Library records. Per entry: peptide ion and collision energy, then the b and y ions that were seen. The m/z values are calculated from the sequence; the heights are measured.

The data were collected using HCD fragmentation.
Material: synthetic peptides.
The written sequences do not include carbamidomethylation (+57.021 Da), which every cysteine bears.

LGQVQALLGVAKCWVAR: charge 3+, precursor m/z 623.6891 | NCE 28
1343.762 (3) <y_12>
1272.724 (3) <y_11>
1159.641 (8) <y_10>
1046.556 (18) <y_9>
989.535 (4) <y_8>
890.466 (14) <y_7>
880.525 (2) <b_9>
878.488 (68) <y_16²⁺>
849.977 (20) <y_15²⁺>
819.429 (7) <y_6>
785.948 (91) <y_14²⁺>
736.414 (100) <y_13²⁺>
710.420 (4) <b_7>
691.334 (10) <y_5>
672.384 (57) <y_12²⁺>
636.866 (24) <y_11²⁺>
597.336 (3) <b_6>
580.324 (26) <y_10²⁺>
531.304 (5) <y_4>
526.298 (3) <b_5>
523.782 (18) <y_9²⁺>
495.271 (3) <y_8²⁺>
445.737 (5) <y_7²⁺>
398.240 (11) <b_4>
345.224 (2) <y_3>
299.171 (52) <b_3>
246.156 (3) <y_2>
175.119 (4) <y_1>
171.113 (12) <b_2>

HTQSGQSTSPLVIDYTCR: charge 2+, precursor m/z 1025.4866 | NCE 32
1912.907 (10) <y_17>
1811.859 (21) <y_16>
1683.801 (29) <y_15>
1614.776 (2) <b_15>
1596.769 (19) <y_14>
1539.747 (8) <y_13>
1451.713 (8) <b_14>
1411.689 (35) <y_12>
1336.686 (6) <b_13>
1324.657 (24) <y_11>
1223.601 (45) <b_12>
1136.577 (63) <y_9>
1124.533 (8) <b_11>
1039.524 (5) <y_8>
956.957 (1) <y_17²⁺>
926.440 (16) <y_7>
914.396 (13) <b_9>
906.433 (2) <y_16²⁺>
827.364 (46) <b_8>
726.317 (8) <b_7>
714.288 (35) <y_5>
639.284 (21) <b_6>
612.304 (1) <b_12²⁺>
599.261 (100) <y_4>
511.226 (8) <b_5>
454.204 (12) <b_4>
436.197 (22) <y_3>
367.172 (13) <b_3>
335.150 (7) <y_2>
239.114 (88) <b_2>
175.119 (12) <y_1>

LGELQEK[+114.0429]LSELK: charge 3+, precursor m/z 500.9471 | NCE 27
1241.637 (2) <b_10>
1201.679 (2) <y_9>
1088.595 (7) <y_8>
960.536 (16) <y_7>
912.479 (8) <b_7>
831.493 (13) <y_6>
694.375 (100) <y_11²⁺>
670.341 (6) <b_6>
665.864 (28) <y_10²⁺>
621.322 (2) <b_10²⁺>
601.343 (35) <y_9²⁺>
589.356 (47) <y_5>
544.801 (13) <y_8²⁺>
541.298 (7) <b_5>
513.285 (2) <b_8²⁺>
480.772 (8) <y_7²⁺>
476.271 (56) <y_4>
456.743 (5) <b_7²⁺>
416.250 (13) <y_6²⁺>
413.239 (10) <b_4>
389.239 (9) <y_3>
300.155 (32) <b_3>
295.181 (1) <y_5²⁺>
260.197 (34) <y_2>
171.113 (24) <b_2>
147.113 (18) <y_1>

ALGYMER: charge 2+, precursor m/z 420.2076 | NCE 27
768.371 (3) <y_6>
655.287 (100) <y_5>
598.265 (8) <y_4>
435.202 (9) <y_3>
384.689 (2) <y_6²⁺>
304.162 (2) <y_2>
242.150 (3) <b_3>
185.128 (13) <b_2>
175.119 (5) <y_1>

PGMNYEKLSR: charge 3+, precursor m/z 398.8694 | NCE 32
909.479 (40) <y_7>
795.436 (39) <y_6>
632.373 (59) <y_5>
563.228 (11) <b_5>
549.274 (37) <y_9²⁺>
520.763 (9) <y_8²⁺>
503.330 (96) <y_4>
467.229 (1) <b_8²⁺>
455.243 (23) <y_7²⁺>
400.165 (38) <b_4>
375.235 (100) <y_3>
316.690 (1) <y_5²⁺>
286.122 (11) <b_3>
262.151 (50) <y_2>
252.169 (5) <y_4²⁺>
175.119 (57) <y_1>
155.081 (26) <b_2>

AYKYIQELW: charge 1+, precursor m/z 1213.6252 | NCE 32
1009.535 (25) <b_8>
896.451 (35) <b_7>
767.409 (18) <b_6>
639.350 (64) <b_5>
526.266 (100) <b_4>
363.203 (20) <b_3>
318.181 (9) <y_2>
205.097 (7) <y_1>

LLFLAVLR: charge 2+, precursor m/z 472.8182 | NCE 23
831.545 (8) <y_7>
718.461 (100) <y_6>
571.393 (27) <y_5>
558.365 (1) <b_5>
487.328 (3) <b_4>
458.309 (30) <y_4>
416.276 (1) <y_7²⁺>
387.271 (8) <y_3>
374.244 (14) <b_3>
359.734 (14) <y_6²⁺>
288.203 (4) <y_2>
227.175 (46) <b_2>
175.119 (3) <y_1>

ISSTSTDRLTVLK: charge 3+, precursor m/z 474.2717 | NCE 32
1161.611 (16) <b_11>
1133.652 (10) <y_10>
1032.605 (11) <y_9>
961.495 (14) <b_9>
945.573 (5) <y_8>
848.411 (2) <b_8>
844.525 (2) <y_7>
729.498 (5) <y_6>
654.362 (100) <y_12²⁺>
610.846 (47) <y_11²⁺>
573.397 (1) <y_5>
567.330 (16) <y_10²⁺>
516.806 (8) <y_9²⁺>
473.290 (2) <y_8²⁺>
460.313 (2) <y_4>
365.253 (2) <y_6²⁺>
359.265 (5) <y_3>
260.197 (28) <y_2>
201.123 (15) <b_2>
147.113 (33) <y_1>